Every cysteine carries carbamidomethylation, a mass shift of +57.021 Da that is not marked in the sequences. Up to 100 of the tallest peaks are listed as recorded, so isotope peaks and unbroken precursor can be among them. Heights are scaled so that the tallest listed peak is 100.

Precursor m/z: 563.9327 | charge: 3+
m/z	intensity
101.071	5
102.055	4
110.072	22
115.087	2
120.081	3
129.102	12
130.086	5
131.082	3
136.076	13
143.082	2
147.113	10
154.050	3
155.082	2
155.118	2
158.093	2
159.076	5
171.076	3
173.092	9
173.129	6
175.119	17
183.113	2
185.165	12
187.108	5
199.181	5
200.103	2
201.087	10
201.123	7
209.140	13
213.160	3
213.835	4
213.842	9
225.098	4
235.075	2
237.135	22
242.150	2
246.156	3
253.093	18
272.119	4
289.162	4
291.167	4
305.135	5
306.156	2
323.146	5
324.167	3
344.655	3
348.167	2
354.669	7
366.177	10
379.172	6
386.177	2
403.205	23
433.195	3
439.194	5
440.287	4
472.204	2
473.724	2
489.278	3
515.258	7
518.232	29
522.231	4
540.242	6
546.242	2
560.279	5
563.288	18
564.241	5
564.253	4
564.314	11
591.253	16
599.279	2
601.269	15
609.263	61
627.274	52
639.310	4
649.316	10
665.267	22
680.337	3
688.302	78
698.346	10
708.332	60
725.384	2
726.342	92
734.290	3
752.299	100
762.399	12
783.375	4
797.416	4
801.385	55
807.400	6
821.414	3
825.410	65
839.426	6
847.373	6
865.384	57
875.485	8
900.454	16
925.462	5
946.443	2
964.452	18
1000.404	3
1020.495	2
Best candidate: HVSDTSVVLSM[+15.9949]DNNR, 99%
Modified residues: oxidation on M11; Formula: C67H112N22O27S; Precursor mass error: -1.5 ppm; Backbone bonds with an ion: 13 of 14; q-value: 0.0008; From protein: Keratin, type II cytoskeletal 5 (KRT5, P13647); Location: 317-331; Measured neutral mass: 1688.776 Da; Peptide ends: one end was not made by the enzyme; Residues the ladder does not order: H1-V2
Labelled peaks: 752.299 y6 | 726.342 b7 | 688.302 y6-64 | 825.410 b8 | 609.263 b6-18 | 708.332 b7-18 | 865.384 y7 | 801.385 y7-64 | 627.274 b6 | 518.232 y4 | 403.205 y3 | 237.135 b2 | 110.072 H immonium | 665.267 y5 | 964.452 y8 | 175.119 y1 | 900.454 y8-64 | 601.269 y5-64 | 209.140 a2 | 185.165 VL-28 internal | 698.346 a7 | 354.669 b7-18^2 | 201.123 LS internal | 173.129 LS-28 internal | 807.400 b8-18 | 540.242 b5 | 847.373 y7-18 | 305.135 b6-18^2 | 439.194 b4 | 187.108 VS internal | 289.162 y2 | 522.231 b5-18 | 797.416 a8 | 324.167 b3 | 213.160 VL internal | 734.290 y6-18 | 433.195 y7^2 | 386.177 y3-17 | 158.093 y1-17 | 306.156 b3-18 | 183.113 LS-18 internal | 599.279 a6 | 946.443 y8-18 | 235.075 SM[+15.9949] internal | 473.724 y8-18^2

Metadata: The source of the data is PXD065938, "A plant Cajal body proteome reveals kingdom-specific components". Sampled organism(s): Nicotiana benthamiana. Recorded for this sample: material: leaf; extract: streptavidin-enriched biotinylated proteins; treatment: biotin labelling; method: Q Exactive HF, top7; pooled peak list. enzyme=trypsin. The software merged each recognised isotope cluster into one peak at charge 1.